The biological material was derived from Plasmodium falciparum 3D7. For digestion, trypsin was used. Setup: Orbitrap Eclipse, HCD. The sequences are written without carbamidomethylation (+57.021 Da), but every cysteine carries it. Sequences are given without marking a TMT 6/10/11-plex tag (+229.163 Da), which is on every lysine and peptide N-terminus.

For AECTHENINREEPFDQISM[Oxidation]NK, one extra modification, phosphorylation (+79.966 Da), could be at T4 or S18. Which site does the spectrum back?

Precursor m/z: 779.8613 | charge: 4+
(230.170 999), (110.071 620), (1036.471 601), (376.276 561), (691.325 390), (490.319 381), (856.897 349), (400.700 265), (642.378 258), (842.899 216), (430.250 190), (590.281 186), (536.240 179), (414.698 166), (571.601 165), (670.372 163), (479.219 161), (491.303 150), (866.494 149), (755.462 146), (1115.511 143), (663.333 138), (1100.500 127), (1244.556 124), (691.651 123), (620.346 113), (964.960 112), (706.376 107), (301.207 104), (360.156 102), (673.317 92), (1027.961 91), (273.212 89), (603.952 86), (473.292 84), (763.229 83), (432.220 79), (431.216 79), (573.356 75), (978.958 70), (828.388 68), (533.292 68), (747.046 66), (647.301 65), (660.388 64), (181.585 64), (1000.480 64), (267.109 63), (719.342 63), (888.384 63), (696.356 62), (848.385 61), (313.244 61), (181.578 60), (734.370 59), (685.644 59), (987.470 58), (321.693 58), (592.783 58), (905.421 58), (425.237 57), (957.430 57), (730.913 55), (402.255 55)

Compatible with b4+ at 691.325, b12++ at 856.897 and b15++ at 1036.471: S18. Not compatible: T4. It is on S18, making the peptide AECTHENINREEPFDQIS[Phospho]M[Oxidation]NK.

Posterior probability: 99%
Assignments: y1+ at 376.276; y2+ at 490.319; b1+ at 301.207; b2+ at 430.250; b3+ at 590.281; b4+ at 691.325; b5+ at 828.388; b5++ at 414.698; b6+ at 957.430; b6++ at 479.219; b7++ at 536.240; b8++ at 592.783; b12++ at 856.897; b12+++ at 571.601; b13++ at 905.421; b13+++ at 603.952; b14++ at 978.958; b15++ at 1036.471; b16++ at 1100.500; y2-NH3+ at 473.292; y3-CH4SO+ at 573.356; y4-H3PO4+ at 706.376; b4-H2O+ at 673.317; b10-NH3++ at 719.342; b12-NH3++ at 848.385; b15-NH3++ at 1027.961; a1+ at 273.212; a2+ at 402.255; a4+ at 663.333; int(HE) at 267.109; int(PFD) at 360.156; imm. H at 110.071; whole tag at 230.170